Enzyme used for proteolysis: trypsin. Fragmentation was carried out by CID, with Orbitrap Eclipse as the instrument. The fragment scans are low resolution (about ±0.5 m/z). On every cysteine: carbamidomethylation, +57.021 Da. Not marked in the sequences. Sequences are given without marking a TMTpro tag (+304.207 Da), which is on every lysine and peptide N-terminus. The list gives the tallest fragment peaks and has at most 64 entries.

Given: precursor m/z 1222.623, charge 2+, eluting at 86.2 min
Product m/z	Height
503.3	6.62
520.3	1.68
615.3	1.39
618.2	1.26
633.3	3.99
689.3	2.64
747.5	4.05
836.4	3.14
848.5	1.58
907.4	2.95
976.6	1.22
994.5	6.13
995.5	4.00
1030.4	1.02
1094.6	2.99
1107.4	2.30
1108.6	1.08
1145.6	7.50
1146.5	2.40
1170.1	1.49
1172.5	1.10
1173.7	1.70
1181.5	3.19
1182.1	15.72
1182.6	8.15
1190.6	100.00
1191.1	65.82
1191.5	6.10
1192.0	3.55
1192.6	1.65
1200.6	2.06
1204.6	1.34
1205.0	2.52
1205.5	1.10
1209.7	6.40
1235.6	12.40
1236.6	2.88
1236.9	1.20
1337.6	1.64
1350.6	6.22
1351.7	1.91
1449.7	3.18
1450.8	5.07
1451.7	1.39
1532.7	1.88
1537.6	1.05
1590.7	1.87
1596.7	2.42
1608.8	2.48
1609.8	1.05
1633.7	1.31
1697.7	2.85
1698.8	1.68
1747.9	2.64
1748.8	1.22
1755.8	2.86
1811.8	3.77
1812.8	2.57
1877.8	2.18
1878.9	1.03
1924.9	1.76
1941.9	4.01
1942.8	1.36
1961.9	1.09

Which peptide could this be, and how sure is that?
NTINTM(ox)VDQLSAFADQVTR, 99%

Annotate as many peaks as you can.
1235.6: y11 | 1209.7: b8 | 1350.6: y12 | 994.5: y9 | 1450.8: b10 | 747.5: b4 | 1941.9: b15 | 995.5: b6 | 633.3: b3 | 1811.8: y16 | 1181.5: a8 | 1449.7: y13 | 836.4: y7 | 1094.6: b7 | 907.4: y8 | 1236.6: y11 isotope | 1755.8: b13 | 1697.7: y15 | 689.3: y6 | 1812.8: y16 isotope | 1608.8: b12 | 1596.7: y14 | 1107.4: y10 | 1351.7: y12 isotope | 1590.7: b12-18 | 1698.8: y15 isotope | 520.3: b2 | 1337.6: b9 | 1451.7: b10 isotope | 615.3: b3-18 | 1942.8: b15 isotope | 1108.6: y10 isotope | 1609.8: b12 isotope

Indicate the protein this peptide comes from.
Circadian input-output histidine kinase CikA (KY5_5876, A0A291QHD3), residues 633 to 651.